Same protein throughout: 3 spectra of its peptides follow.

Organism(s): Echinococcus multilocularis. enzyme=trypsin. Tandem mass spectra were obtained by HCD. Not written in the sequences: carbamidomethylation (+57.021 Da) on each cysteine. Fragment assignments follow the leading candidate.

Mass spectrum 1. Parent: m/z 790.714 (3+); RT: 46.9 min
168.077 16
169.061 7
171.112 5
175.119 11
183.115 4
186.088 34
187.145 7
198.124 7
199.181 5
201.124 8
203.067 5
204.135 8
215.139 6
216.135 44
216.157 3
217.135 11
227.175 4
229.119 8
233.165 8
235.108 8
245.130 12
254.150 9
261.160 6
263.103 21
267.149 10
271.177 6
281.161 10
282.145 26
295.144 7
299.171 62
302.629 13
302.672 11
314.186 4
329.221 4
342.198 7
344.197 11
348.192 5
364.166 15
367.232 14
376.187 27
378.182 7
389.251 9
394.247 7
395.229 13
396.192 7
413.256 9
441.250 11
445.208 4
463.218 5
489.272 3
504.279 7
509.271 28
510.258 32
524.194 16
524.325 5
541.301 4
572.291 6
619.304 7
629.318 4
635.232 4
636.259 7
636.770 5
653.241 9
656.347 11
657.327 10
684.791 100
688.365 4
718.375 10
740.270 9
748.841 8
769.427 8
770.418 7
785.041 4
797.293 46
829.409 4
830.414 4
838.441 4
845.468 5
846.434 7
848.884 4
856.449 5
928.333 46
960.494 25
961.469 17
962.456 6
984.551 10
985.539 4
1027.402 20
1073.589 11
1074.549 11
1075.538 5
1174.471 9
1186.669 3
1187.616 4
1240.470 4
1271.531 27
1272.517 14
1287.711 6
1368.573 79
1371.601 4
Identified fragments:
204.135,y2 +GK
364.166,y3 +C
524.194,y4 +C
653.241,y5 +E
740.270,y6 +S
797.293,y7 +G
928.333,y8 +M
1027.402,y9 +V
1174.471,y10 +F
1271.531,y11 +P
636.259,y11 2+
1368.573,y12 +P
684.791,y12 2+
748.841,y13 2+ +K
186.088,b2 +QG
299.171,b3 +L
635.232,y5-H2O
168.077,b2-H2O
169.061,b2-NH3
281.161,b3-H2O
282.145,b3-NH3
394.247,b4-H2O
395.229,b4-NH3
509.271,b5-H2O
510.258,b5-NH3
656.347,b6-H2O
657.327,b6-NH3
769.427,b7-H2O
770.418,b7-NH3
856.449,b8-H2O
984.551,b9-H2O
985.539,b9-NH3
541.301,b10-H2O 2+
271.177,a3
785.041,p-NH3 3+
171.112,internal GL
183.115,internal LS-H2O
198.124,internal SK-H2O
199.181,internal LL-CO
201.124,internal LS
216.135,internal SK
217.135,internal PF-CO
227.175,internal LL
229.119,internal LD
233.165,internal FL-CO
235.108,internal DF-CO
245.130,internal PF
261.160,internal FL
263.103,internal DF
329.221,internal LSK
344.197,internal PFV
348.192,internal FLS
376.187,internal LDF
441.250,internal PPFV
463.218,internal DFLS
489.272,internal LLDF
572.291,internal PPFVM
Suggested sequence: QGLLDFLSKPPFVMGSECCGK [0.99]

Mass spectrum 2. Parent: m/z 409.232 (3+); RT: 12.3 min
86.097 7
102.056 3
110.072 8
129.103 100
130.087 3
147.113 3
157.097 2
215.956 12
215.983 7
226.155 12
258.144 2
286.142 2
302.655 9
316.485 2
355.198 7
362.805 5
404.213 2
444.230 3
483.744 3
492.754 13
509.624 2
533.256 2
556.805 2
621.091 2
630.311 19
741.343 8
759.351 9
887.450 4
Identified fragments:
147.113,y1 +K
404.213,y3 +QE
533.256,y4 +E
630.311,y5 +P
759.351,y6 +E
887.450,y7 +K
444.230,y7 2+
492.754,y8 2+ +P
556.805,y9 2+ +K
129.103,y1-H2O
130.087,y1-NH3
258.144,y2-H2O
741.343,y6-H2O
483.744,y8-H2O 2+
355.198,internal PKE
86.097,immonium L/I
102.056,immonium E
Suggested sequence: LKPKEPEQEK [0.99]

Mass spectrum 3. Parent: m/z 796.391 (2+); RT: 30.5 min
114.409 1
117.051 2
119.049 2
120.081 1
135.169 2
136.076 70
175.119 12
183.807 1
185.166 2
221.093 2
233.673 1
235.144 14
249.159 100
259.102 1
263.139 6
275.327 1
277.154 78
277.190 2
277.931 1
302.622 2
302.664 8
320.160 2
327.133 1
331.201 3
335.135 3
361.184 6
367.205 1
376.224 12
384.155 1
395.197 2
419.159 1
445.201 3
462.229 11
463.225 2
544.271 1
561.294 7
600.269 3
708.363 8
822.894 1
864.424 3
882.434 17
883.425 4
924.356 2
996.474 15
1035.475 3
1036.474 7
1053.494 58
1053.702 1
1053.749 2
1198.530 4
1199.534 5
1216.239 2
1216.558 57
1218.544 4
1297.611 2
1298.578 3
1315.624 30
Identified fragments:
175.119,y1 +R
361.184,y3 +GE
462.229,y4 +T
561.294,y5 +V
708.363,y6 +F
882.434,y8 +SS
996.474,y9 +N
1053.494,y10 +G
1216.558,y11 +Y
1315.624,y12 +V
277.154,b2 +YI
376.224,b3 +V
445.201,y4-NH3
544.271,y5-NH3
864.424,y8-H2O
1035.475,y10-H2O
1036.474,y10-NH3
1199.534,y11-NH3
600.269,y11-NH3 2+
1297.611,y12-H2O
249.159,a2
221.093,internal YG
235.144,internal VY-CO
259.102,internal GNS
263.139,internal VY
320.160,internal VYG
335.135,internal YGN
120.081,immonium F
136.076,immonium Y
Suggested sequence: YIVYGNSSFVTGER [0.99]

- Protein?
  Synaptic vesicle membrane protein VAT 1 (EmuJ_000935200, A0A068YH49).

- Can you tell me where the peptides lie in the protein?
  QGLLDFLSKPPFVMGSECCGK (86-106), YIVYGNSSFVTGER (291-304), LKPKEPEQEK (401-410).

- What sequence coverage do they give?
  They cover 45 of 438 residues (10%).